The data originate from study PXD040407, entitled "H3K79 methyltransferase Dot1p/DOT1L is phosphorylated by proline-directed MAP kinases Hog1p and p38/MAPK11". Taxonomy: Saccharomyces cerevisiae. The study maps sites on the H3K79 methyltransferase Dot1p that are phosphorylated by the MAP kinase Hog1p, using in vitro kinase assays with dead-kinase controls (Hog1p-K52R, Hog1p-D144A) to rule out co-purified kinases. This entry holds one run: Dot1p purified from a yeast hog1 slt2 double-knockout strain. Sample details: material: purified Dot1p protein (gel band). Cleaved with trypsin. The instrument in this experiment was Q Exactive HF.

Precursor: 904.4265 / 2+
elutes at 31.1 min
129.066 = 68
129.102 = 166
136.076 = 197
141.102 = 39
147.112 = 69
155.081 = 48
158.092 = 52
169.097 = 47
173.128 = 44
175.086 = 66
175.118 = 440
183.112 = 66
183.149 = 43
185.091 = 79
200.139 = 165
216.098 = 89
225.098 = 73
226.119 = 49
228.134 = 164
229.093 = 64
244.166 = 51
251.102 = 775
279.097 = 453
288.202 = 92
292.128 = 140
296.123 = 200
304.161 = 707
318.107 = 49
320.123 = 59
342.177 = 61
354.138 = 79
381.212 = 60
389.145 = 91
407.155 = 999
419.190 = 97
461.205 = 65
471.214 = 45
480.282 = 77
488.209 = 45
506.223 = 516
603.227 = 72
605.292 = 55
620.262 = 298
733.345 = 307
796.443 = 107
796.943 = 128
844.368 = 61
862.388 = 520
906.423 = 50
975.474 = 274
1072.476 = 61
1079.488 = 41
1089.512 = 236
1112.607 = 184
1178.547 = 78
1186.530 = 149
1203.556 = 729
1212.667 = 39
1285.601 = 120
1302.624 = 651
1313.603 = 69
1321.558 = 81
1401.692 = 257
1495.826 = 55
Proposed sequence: DYQVVNNIEINSDER
Est. probability: 99%
Other contenders: none found
Modified residues: none
Molecular formula: C75H118N22O30
Calculated mass: 1806.8384 Da
Error: +0.0 ppm
Intensity explained: 76%
Source protein: DUB-associated factor 1 (DUF1, Q99247)
Protein positions: 520-534
Observed mass: 1806.838 Da
Order taken from the database: D1-Y2
Peak labels: 136.08: immonium Y; 158.09: y(1)-NH3; 175.12: y(1); 200.14: internal QV-CO; 228.13: internal QV; 229.09: internal NN; 251.10: a(2); 279.10: b(2); 292.13: internal YQ; 304.16: y(2); 342.18: internal NNI; 389.15: b(3)-H2O; 407.16: b(3); 419.19: y(3); 488.21: b(4)-H2O; 506.22: b(4); 605.29: b(5); 620.26: y(5); 733.35: y(6); 862.39: y(7); 975.47: y(8); 1089.51: y(9); 1186.53: y(10)-NH3; 1203.56: y(10); 1285.60: b(11)-NH3; 1302.62: b(11); 1401.69: y(12)